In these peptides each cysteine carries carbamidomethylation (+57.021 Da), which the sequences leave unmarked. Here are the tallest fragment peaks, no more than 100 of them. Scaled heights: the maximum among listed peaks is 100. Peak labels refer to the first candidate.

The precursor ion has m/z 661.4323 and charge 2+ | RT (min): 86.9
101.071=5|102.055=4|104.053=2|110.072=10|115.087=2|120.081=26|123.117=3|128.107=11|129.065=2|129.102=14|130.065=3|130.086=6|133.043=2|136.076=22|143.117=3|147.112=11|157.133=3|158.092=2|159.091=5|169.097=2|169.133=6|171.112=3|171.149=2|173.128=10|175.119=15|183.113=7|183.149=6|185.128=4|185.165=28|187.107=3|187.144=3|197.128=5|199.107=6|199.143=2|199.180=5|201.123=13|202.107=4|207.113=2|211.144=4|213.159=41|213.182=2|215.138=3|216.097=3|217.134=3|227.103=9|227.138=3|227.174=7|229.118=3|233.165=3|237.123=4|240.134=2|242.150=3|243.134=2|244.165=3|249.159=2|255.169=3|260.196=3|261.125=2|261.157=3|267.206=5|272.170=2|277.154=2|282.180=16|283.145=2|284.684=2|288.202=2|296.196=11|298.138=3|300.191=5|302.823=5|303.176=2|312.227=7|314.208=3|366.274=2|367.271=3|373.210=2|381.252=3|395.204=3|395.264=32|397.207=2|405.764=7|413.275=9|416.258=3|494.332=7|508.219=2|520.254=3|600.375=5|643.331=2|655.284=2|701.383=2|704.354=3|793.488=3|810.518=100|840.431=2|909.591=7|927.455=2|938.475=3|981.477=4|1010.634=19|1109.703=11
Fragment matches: 175.119: y1 | 303.176: y2 | 416.258: y3 | 600.375: y5 | 810.518: y7 | 405.764: y7²⁺ | 909.591: y8 | 1010.634: y9 | 1109.703: y10 | 213.159: b2 | 312.227: b3 | 413.275: b4 | 158.092: y1-NH3 | 793.488: y7-NH3 | 395.264: b4-H2O | 494.332: b5-H2O | 185.165: a2 | 157.133: int(LA-CO) | 169.133: int(VP-CO) | 173.128: int(VT-CO) | 183.113: int(VT-H2O) | 183.149: int(PL-CO) | 185.128: int(LA) | 197.128: int(VP) | 199.180: int(IL-CO) | 201.123: int(VT) | 211.144: int(PL) | 227.174: int(IL) | 242.150: int(LQ) | 282.180: int(PLA) | 296.196: int(LVT-H2O) | 300.191: int(VTV) | 314.208: int(LVT) | 381.252: int(VPLA) | 101.071: imm Q
Peptide: VLVTVPLAILQR 0.99
Modifications: none
Precursor mass error: +0.6 ppm
Intensity explained: 61%
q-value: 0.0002
Source protein: Lysine-specific histone demethylase 1B (Kdm1b, Q8CIG3)
Protein's organism: Mus musculus

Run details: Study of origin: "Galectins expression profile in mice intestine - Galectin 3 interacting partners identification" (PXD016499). Species of origin: Mus musculus. Sample details: strain: C57BL/6; material: jejunum enterocytes. Cleavage enzyme: trypsin. Fragmentation = HCD.